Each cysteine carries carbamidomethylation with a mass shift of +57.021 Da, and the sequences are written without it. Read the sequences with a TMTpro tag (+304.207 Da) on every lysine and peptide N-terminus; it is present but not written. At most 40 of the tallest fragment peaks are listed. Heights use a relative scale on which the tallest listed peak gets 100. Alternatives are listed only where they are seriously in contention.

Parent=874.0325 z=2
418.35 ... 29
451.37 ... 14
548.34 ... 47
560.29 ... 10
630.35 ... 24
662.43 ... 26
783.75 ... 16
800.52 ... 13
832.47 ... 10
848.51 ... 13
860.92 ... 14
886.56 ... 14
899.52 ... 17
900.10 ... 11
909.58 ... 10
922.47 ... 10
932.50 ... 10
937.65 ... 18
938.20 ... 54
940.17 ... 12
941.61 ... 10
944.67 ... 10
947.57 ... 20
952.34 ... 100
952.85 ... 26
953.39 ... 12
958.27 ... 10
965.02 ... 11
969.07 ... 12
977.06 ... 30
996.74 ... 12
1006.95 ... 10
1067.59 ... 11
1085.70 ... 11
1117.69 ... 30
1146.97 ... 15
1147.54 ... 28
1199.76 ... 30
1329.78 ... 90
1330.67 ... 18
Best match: IPDGIVSVNPK
Conf.: 99%
Competing matches: none found
PTMs: only the fixed ones
Calculated mass: 1746.0537 Da
Cleavages seen: 7 of 10
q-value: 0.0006
Measured neutral mass: 1746.050 Da
Order not fixed by the main ion series: P2-D3, G4-I5, S7-V8
Fragment assignments: y1 at 451.37, y2 at 548.34, y3 at 662.43, y5 at 848.51, y6 at 947.57, y8 at 1117.69, y10 at 1329.78, b1 at 418.35, b3 at 630.35, b5 at 800.52, b6 at 899.52, b8 at 1085.70, b9 at 1199.76, b8-H2O at 1067.59, y10 13C at 1330.67

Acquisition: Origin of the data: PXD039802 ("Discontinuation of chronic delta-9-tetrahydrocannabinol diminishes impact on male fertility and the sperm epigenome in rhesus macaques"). The sample was sourced from Macaca mulatta. Experimental condition: run type: fraction series; material: seminal fluid; mixed conditions: pre-THC, moderate THC, heavy THC and post-discontinuation samples plus pooled reference. Peptides were generated by digestion with trypsin. The mass spectrometer was Orbitrap Fusion. Expect fragment mass errors of up to 0.5 m/z.